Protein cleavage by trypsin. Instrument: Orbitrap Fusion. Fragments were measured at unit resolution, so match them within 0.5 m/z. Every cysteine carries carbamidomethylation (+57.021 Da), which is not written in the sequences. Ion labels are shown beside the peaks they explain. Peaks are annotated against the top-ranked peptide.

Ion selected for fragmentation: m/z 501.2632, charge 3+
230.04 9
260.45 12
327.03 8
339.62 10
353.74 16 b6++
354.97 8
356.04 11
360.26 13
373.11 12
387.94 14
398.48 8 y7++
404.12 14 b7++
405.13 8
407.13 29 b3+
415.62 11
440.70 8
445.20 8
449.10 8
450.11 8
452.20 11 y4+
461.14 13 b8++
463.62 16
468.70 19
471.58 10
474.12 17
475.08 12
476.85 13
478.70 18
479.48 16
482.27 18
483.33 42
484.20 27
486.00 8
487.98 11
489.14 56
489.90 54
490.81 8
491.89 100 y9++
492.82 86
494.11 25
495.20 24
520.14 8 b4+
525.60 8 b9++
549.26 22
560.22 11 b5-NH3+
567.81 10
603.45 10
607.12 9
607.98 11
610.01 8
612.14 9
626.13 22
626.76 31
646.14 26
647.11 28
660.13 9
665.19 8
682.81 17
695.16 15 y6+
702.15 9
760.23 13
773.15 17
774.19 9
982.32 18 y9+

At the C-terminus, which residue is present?
K = lysine.

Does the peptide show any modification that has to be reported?
Nope.

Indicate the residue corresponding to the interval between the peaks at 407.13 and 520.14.
Observed difference: 113.01. Matching residue: leucine or isoleucine (L/I). Residue mass: 113.08.

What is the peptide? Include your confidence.
RHIIGETNEFTGK
Match probability: 99%
Alternatives: nothing close

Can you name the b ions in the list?
b3, b4, b6, b7, b8 and b9.

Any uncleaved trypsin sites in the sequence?
1 found, after R1.

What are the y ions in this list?
y4, y6, y7 and y9.

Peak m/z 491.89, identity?
Peak at m/z 491.89, assigned y9++: the last 9 residues (GETNEFTGK), charge 2+.